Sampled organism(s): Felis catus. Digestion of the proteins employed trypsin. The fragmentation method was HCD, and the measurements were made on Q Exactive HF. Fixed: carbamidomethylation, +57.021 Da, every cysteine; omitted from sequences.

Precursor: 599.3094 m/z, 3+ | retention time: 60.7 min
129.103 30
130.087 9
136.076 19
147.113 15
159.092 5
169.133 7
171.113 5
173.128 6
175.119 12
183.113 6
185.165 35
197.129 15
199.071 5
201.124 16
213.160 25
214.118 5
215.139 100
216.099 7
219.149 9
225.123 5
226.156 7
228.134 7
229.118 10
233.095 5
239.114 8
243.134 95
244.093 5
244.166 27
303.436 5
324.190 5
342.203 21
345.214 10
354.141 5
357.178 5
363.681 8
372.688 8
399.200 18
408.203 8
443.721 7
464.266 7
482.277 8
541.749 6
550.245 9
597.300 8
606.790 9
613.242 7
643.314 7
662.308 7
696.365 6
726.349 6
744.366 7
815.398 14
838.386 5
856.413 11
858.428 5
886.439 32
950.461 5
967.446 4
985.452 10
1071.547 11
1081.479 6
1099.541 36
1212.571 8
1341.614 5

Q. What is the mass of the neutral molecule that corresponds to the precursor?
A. With 1.00728 as the proton mass, (m/z − 1.00728) × 3 = 1794.906 Da.

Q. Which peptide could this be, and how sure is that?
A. LEVLELNECVDHTPK
Probability: 0.99

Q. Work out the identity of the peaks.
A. a2 = 215.139, b2 = 243.134, internal VL-CO = 185.165, y1-H2O = 129.103, y2 = 244.166, internal VL = 213.160, b3 = 342.203, internal EV-CO = 201.124, y1 = 147.113, y3 = 345.214, internal EV = 229.118, y8 = 985.452, y9²⁺ = 550.245, y1-NH3 = 130.087, y10²⁺ = 606.790, y4 = 482.277, y5 = 597.300, internal HT = 239.114, y10 = 1212.571, internal LN = 228.134, y4-H2O = 464.266, internal NE-CO = 216.099, y11-H2O²⁺ = 662.308, y2-H2O = 226.156, b12²⁺ = 726.349, y9-H2O = 1081.479, y6 = 696.365, b3-H2O = 324.190, internal ELN = 357.178, internal NE = 244.093, y11 = 1341.614, y7-H2O = 838.386, b2-H2O = 225.123, internal DHT = 354.141

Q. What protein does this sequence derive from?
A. Glutathione-dependent dehydroascorbate reductase (GSTO1, A0ABI7VZF3), residues 292 to 306.

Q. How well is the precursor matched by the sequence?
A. Against the calculated m/z of 599.3013, the error is +13.4 ppm.

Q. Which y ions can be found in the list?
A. y1, y2, y3, y4, y5, y6, y8, y9, y10 and y11.